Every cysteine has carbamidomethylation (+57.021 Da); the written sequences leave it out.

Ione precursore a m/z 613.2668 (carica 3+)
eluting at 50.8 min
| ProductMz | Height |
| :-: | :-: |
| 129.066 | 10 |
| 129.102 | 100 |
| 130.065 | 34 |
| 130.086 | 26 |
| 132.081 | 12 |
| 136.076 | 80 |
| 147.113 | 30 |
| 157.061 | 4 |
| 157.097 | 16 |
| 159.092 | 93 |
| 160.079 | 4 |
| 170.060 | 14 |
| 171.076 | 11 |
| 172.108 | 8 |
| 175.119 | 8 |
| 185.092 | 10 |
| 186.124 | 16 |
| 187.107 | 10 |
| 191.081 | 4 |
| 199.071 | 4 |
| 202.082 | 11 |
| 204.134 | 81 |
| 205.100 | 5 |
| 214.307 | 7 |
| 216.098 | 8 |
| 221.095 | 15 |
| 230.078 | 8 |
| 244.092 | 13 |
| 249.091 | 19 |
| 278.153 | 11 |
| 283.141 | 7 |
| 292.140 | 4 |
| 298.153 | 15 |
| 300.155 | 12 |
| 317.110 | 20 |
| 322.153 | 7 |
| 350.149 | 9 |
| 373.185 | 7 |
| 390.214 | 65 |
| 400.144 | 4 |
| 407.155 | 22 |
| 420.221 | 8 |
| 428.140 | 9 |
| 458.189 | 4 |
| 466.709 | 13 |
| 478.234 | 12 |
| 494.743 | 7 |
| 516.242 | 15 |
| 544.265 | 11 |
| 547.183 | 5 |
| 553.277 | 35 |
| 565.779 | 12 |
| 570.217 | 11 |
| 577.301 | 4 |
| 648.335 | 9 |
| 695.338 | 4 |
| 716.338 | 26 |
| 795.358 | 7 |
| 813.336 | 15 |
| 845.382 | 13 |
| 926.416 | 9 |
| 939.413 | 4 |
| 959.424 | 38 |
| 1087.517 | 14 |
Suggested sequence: M(ox)TSNDWKNEYYWGK
Probability correct: 0.99
Other candidates: none close
Calculated mass: 1836.7777 Da
Explained intensity: 72%
Bond coverage: 9 of 13
Protein's organism: Dreissena polymorpha
Residues whose order the peaks leave open: M1-T2, S3-W6
Fragment assignments: y1-H2O (129.102); Imm-W (159.092); y2 (204.134); Imm-Y (136.076); y3 (390.214); y7 (959.424); y4 (553.277); y1 (147.113); y1-NH3 (130.086); y5 (716.338); internal-NEY (407.155); internal-SND (317.110); b2 (249.091); y2-H2O (186.124); a2 (221.095); y8 (1087.517); internal-NE (244.092); y6 (845.382); y8++ (544.265); internal-NEYY (570.217); internal-SN (202.082); b2-CH4SO (185.092); y2-NH3 (187.107); internal-YW (350.149); internal-ND (230.078); internal-NE-CO (216.098); internal-YW-CO (322.153); y3-NH3 (373.185); y12++ (795.358); b5-H2O (547.183)

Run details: Source species: Dreissena polymorpha. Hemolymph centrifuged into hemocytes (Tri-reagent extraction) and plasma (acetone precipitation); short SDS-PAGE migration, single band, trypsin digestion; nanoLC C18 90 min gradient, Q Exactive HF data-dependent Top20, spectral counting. Peptides were produced with trypsin as the protease. Measured on Q Exactive HF.